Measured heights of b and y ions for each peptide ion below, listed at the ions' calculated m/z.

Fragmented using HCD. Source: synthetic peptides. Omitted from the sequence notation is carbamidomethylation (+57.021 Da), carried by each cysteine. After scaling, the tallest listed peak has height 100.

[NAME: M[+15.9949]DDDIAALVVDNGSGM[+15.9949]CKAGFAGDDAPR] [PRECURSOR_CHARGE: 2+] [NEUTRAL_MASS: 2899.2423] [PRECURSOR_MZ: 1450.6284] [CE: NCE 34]
#mz|Relative intensity (%)|ion
175.119|40|y1+
272.172|42|y2+
343.209|100|y3+
458.236|52|y4+
573.263|11|y5+
630.284|55|y6+
701.321|55|y7+
848.390|21|y8+
905.411|63|y9+
976.448|36|y10+
//

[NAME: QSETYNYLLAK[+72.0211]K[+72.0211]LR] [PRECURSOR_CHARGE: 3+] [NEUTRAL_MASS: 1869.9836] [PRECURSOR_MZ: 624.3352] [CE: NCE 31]
#mz|Relative intensity (%)|ion
175.119|33|y1+
216.098|3|b2+
288.203|19|y2+
344.721|13|y4++
345.140|5|b3+
380.240|10|y5++
436.782|10|y6++
446.188|11|b4+
488.319|32|y3+
609.251|7|b5+
688.435|35|y4+
723.294|29|b6+
759.472|81|y5+
871.970|1|y13++
872.556|100|y6+
886.358|14|b7+
985.640|21|y7+
999.442|3|b8+
1112.526|1|b9+
1148.704|3|y8+
//

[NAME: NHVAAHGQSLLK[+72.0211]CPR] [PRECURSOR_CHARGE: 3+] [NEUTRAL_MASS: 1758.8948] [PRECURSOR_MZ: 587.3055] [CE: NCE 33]
#mz|Relative intensity (%)|ion
175.119|20|y1+
252.109|100|b2+
272.172|23|y2+
315.659|22|b6++
344.170|19|b7++
351.178|34|b3+
408.199|27|b8++
422.215|8|b4+
451.715|25|b9++
493.252|27|b5+
630.311|8|b6+
687.332|9|b7+
1130.599|29|y9+
//

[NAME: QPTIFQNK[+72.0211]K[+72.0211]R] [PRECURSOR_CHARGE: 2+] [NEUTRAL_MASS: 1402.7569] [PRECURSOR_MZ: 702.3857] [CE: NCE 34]
#mz|Relative intensity (%)|ion
175.119|29|y1+
226.119|4|b2+
327.166|2|b3+
375.235|10|y2+
409.230|2|y5++
482.764|5|y6++
575.351|12|y3+
638.356|3|y9++
689.394|35|y4+
817.453|54|y5+
964.521|100|y6+
1077.605|17|y7+
1178.653|52|y8+
1275.706|3|y9+
//

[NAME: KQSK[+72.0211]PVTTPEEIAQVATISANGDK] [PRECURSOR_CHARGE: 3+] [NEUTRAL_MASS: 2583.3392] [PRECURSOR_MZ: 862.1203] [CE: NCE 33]
#mz|Relative intensity (%)|ion
147.113|11|y1+
262.140|2|y2+
319.161|14|y3+
344.193|2|b3+
433.204|23|y4+
471.766|5|b8++
504.241|23|y5+
544.309|6|b4+
584.814|17|b10++
591.273|62|y6+
649.335|59|b11++
704.357|26|y7+
705.877|13|b12++
740.430|12|b6+
741.396|5|b13++
805.405|47|y8+
821.918|4|y16++
841.478|9|b7+
854.959|3|b15++
876.442|100|y9+
942.525|59|b8+
972.500|3|y19++
975.511|46|y10+
1103.569|27|y11+
1133.600|21|b21++
1168.621|8|b10+
1174.606|32|y12+
1287.690|5|y13+
1297.663|23|b11+
1410.747|7|b12+
1416.733|2|y14+
1481.785|8|b13+
1642.828|2|y16+
//

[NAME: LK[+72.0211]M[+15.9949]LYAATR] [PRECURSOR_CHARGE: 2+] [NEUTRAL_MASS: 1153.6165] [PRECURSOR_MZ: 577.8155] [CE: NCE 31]
#mz|Relative intensity (%)|ion
175.119|86|y1+
276.167|9|y2+
314.207|60|b2+
347.204|27|y3+
418.241|67|y4+
421.215|4|y7++
461.243|24|b3+
521.273|34|y8++
574.327|4|b4+
581.304|66|y5+
694.388|79|y6+
737.390|12|b5+
808.427|42|b6+
841.424|100|y7+
1041.540|6|y8+
//

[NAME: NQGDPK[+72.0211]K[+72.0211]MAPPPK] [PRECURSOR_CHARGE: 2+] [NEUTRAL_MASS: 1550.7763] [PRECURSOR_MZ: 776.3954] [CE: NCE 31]
#mz|Relative intensity (%)|ion
147.113|3|y1+
243.109|45|b2+
244.166|16|y2+
300.130|4|b3+
341.218|31|y3+
415.157|12|b4+
438.271|100|y4+
509.308|14|y5+
512.210|1|b5+
569.320|23|y9++
626.834|3|y10++
640.349|9|y6+
654.816|2|b11++
712.326|2|b6+
719.374|2|y12++
840.465|14|y7+
912.442|3|b7+
1043.483|1|b8+
1114.520|5|b9+
1137.634|34|y9+
1211.573|1|b10+
1252.661|5|y10+
1308.625|1|b11+
1309.682|17|y11+
1437.741|1|y12+
//

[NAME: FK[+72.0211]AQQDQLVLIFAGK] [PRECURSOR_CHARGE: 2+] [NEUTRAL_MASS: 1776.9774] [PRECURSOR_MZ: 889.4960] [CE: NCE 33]
#mz|Relative intensity (%)|ion
147.113|16|y1+
204.134|34|y2+
275.171|39|y3+
348.192|100|b2+
374.242|5|y7++
419.229|50|b3+
422.240|90|y4+
516.261|4|b8++
535.324|34|y5+
547.287|9|b4+
565.796|5|b9++
648.408|51|y6+
675.346|6|b5+
747.476|19|y7+
790.373|6|b6+
816.443|5|b14++
860.560|13|y8+
918.432|8|b7+
988.619|10|y9+
1031.516|8|b8+
1103.646|20|y10+
1130.584|8|b9+
1231.704|20|y11+
1243.668|5|b10+
1359.763|13|y12+
1430.800|41|y13+
//

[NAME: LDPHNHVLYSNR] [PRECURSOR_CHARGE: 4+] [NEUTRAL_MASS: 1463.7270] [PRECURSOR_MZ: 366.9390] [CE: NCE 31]
#mz|Relative intensity (%)|ion
175.119|16|y1+
188.601|4|y3++
229.118|27|b2+
232.119|3|b4++
270.132|3|y4++
271.805|1|b7+++
289.162|18|y2+
326.171|3|b3+
326.674|2|y5++
357.670|28|b6++
376.194|78|y3+
380.528|7|y9+++
407.204|36|b7++
412.879|37|y10+++
444.738|2|y7++
451.222|8|y11+++
463.230|1|b4+
463.746|9|b8++
501.759|5|y8++
539.257|100|y4+
545.277|1|b9++
570.289|12|y9++
577.273|1|b5+
652.341|59|y5+
714.332|23|b6+
751.410|6|y6+
813.400|6|b7+
888.469|4|y7+
926.484|1|b8+
1002.512|1|y8+
//

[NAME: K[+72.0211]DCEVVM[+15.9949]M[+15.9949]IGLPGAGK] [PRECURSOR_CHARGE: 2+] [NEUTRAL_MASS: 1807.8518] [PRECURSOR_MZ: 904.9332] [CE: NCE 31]
#mz|Relative intensity (%)|ion
147.113|9|y1+
204.134|10|y2+
275.171|5|y3+
316.150|9|b2+
429.246|100|y5+
542.330|6|y6+
599.351|17|y7+
667.346|3|y13++
803.360|1|b6+
804.875|3|y15++
831.880|4|b15++
1006.506|6|y10+
1105.574|2|y11+
1204.643|1|y12+
1210.515|2|b9+
1267.537|1|b10+
1534.695|3|b13+
//